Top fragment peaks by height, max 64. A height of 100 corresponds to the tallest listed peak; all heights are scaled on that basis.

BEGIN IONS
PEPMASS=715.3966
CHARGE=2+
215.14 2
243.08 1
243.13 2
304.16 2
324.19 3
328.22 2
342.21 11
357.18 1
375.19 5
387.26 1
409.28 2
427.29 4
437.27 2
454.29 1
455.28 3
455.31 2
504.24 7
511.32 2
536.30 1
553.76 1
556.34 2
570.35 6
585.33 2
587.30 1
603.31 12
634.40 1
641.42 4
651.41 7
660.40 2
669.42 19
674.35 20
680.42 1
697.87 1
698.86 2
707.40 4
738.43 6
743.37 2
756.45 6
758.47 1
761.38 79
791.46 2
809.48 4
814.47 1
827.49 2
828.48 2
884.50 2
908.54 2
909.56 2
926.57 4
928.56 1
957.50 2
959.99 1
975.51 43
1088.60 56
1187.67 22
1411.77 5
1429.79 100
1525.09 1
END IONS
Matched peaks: 304.16: y2 +ER, 375.19: y3 +A, 504.24: y4 +E, 603.31: y5 +V, 674.35: y6 +A, 761.38: y7 +S, 975.51: y8 +K[hydroxyisobutyryl], 1088.60: y9 +L, 1187.67: y10 +V, 243.13: b2 +EL, 342.21: b3 +V, 455.28: b4 +L, 669.42: b5 +K[hydroxyisobutyryl], 756.45: b6 +S, 827.49: b7 +A, 926.57: b8 +V, 357.18: y3-H2O, 743.37: y7-H2O, 957.50: y8-H2O, 585.33: y10-H2O++, 324.19: b3-H2O, 437.27: b4-H2O, 651.41: b5-H2O, 738.43: b6-H2O, 809.48: b7-H2O, 908.54: b8-H2O, 215.14: a2, 641.42: a5, 1429.79: prec, 328.22: internal-LK[hydroxyisobutyryl]
Assignment: ELVLK[hydroxyisobutyryl]SAVEAER (0.90)
Modifications: hydroxyisobutyrylation on K5
Chemical formula: C62H108N16O22
Calculated monoisotopic mass: 1428.7824 Da
Explained intensity: 89%
Cleavages seen: 9 of 11
Species: Mus musculus
Neutral mass: 1428.779 Da

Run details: organism=Mus musculus. Protease: trypsin. The peptides were measured on timsTOF Pro. Fragment m/z values are singly charged equivalents where a charge could be assigned, and as recorded otherwise.